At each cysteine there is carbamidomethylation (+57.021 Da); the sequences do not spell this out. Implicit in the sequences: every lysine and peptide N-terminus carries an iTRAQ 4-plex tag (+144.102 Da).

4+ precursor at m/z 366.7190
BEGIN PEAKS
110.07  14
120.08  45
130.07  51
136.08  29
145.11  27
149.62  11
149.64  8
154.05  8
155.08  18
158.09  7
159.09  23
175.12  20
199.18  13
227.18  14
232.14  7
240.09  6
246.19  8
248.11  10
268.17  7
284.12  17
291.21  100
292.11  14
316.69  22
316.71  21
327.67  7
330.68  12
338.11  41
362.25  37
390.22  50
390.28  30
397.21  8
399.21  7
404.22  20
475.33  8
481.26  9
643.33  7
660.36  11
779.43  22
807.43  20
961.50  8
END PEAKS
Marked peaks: 291.21 (y1), 390.28 (y2), 660.36 (b4), 330.68 (b4 2+), 807.43 (b5), 404.22 (b5 2+), 961.50 (b7), 481.26 (b7 2+), 399.21 (b2-NH3), 643.33 (b4-NH3), 232.14 (a1), 779.43 (a5), 268.17 (int(PGL)), 120.08 (imm. F), 145.11 (tag ion)
Best match: DRPFFPGLVK
ID confidence: 0.99
Modified residues: only the fixed ones | Elemental formula: C65[13C]6H110N16[15N]2O15 | Precursor error: -4.8 ppm | Share of listed intensity explained: 42% | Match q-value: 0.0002 | Precursor neutral mass: 1462.847 Da | Order not fixed by the main ion series: D1-F4, P6-G7

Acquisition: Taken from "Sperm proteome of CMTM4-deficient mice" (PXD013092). Taxonomy: Mus musculus. Recorded for this sample: material: sperm; itraq mix: Cmtm4 knockout and wild type. The digest was prepared with trypsin. The mass spectrometer was Q Exactive.